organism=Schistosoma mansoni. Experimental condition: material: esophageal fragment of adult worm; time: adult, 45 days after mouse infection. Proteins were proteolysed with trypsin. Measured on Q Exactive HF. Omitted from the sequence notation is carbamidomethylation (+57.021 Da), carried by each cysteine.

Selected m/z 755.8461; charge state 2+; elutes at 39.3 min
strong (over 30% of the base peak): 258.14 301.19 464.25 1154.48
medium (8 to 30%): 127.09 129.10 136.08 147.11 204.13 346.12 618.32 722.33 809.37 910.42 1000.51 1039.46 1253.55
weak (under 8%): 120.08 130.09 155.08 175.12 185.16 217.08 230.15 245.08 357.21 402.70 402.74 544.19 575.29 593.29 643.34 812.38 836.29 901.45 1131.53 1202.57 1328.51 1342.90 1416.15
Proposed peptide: SGIVDETSEEYPGK (confidence 99%)
Mods: none | Explained intensity: 79% | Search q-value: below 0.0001 | Source protein: Ubiquitin carboxyl-terminal hydrolase (A0A3Q0KLB4) | Species: Schistosoma mansoni | Measured neutral mass: 1509.678 Da | Stretches of unproven order: S1-I3, E6-T7
Fragment matches: 147.11 is y1, 204.13 is y2, 301.19 is y3, 464.25 is y4, 593.29 is y5, 722.33 is y6, 809.37 is y7, 1039.46 is y9, 1154.48 is y10, 1253.55 is y11, 258.14 is b3, 357.21 is b4, 129.10 is y1-H2O, 130.09 is y1-NH3, 575.29 is y5-H2O, 230.15 is a3, 127.09 is internal-PG-CO, 155.08 is internal-PG, 217.08 is internal-SE, 245.08 is internal-DE, 346.12 is internal-DET, 136.08 is Y immonium